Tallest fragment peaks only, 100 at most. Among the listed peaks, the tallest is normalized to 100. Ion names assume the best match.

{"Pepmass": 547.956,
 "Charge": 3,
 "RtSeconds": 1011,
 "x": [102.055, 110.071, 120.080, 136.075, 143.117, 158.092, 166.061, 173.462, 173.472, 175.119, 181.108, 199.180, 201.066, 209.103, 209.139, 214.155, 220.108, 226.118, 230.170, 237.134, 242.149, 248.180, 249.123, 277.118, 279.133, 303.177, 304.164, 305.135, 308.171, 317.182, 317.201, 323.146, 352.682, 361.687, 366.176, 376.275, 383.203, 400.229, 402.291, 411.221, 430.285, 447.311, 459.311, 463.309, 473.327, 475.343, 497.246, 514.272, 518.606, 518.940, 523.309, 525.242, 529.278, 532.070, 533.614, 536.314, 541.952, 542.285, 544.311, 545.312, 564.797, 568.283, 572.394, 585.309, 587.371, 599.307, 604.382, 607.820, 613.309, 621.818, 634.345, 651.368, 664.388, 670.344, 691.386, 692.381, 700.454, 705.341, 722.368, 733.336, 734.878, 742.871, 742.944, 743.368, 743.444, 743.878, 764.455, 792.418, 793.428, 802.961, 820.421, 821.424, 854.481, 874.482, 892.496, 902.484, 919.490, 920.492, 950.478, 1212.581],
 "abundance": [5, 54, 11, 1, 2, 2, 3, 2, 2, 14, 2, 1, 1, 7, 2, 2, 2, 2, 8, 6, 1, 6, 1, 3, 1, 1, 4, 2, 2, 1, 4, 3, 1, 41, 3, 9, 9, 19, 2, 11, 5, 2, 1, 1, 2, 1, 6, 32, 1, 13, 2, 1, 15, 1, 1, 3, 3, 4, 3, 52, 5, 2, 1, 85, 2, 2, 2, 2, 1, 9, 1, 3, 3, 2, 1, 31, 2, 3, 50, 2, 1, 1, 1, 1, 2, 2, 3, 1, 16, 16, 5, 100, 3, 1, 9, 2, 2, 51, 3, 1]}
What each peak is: {"102.055": "immonium E", "110.071": "immonium H", "120.080": "immonium F", "158.092": "y1-NH3+", "175.119": "y1+", "181.108": "internal HA-CO", "209.103": "internal HA", "209.139": "internal VH-CO", "226.118": "internal PQ", "230.170": "intact tag", "237.134": "internal VH", "249.123": "internal FE-CO", "277.118": "internal FE", "303.177": "y2+", "308.171": "internal VHA", "317.201": "b1+", "323.146": "internal HAN", "361.687": "y6++", "366.176": "internal EVH", "383.203": "y3-NH3+", "400.229": "y3+", "402.291": "a2+", "411.221": "y7++", "430.285": "b2+", "497.246": "y4-NH3+", "514.272": "y4+", "529.278": "b7++", "541.952": "precursor-H2O+++", "542.285": "precursor-NH3+++", "545.312": "b3+", "564.797": "b8++", "568.283": "y5-NH3+", "585.309": "y5+", "613.309": "b9-NH3++", "621.818": "b9++", "664.388": "a4+", "670.344": "b10++", "692.381": "b4+", "705.341": "y6-NH3+", "722.368": "y6+", "793.428": "a5+", "821.424": "b5+", "892.496": "a6+", "902.484": "b6-H2O+", "920.492": "b6+", "950.478": "y8+", "1212.581": "y10+"}
Best hit: [TMT6plex]-SIDFEVHANPQR, 99%
Formula: C69[13C]4H113N20[15N]O22
Calculated monoisotopic mass: 1640.8474 Da
Backbone bonds with an ion: 11 of 11
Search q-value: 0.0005
Source protein: phenylalanine--tRNA ligase (CTHT_0024970, G0S5P2)
Position in protein: 530-541
Taxon: Chaetomium thermophilum
Measured neutral mass: 1640.846 Da

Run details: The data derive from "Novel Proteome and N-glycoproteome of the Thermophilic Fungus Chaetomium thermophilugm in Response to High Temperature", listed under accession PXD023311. Sampled organism(s): Thermochaetoides thermophila. Sample conditions: strain: CGMCC 3.17990; material: mycelium; medium: CCM medium; time: 3 days growth; temperature: 30, 50 and 55 °C mixed in one TMT set; fraction: 16. Digestion was done with trypsin. Instrument = Q Exactive Plus; fragmentation = HCD.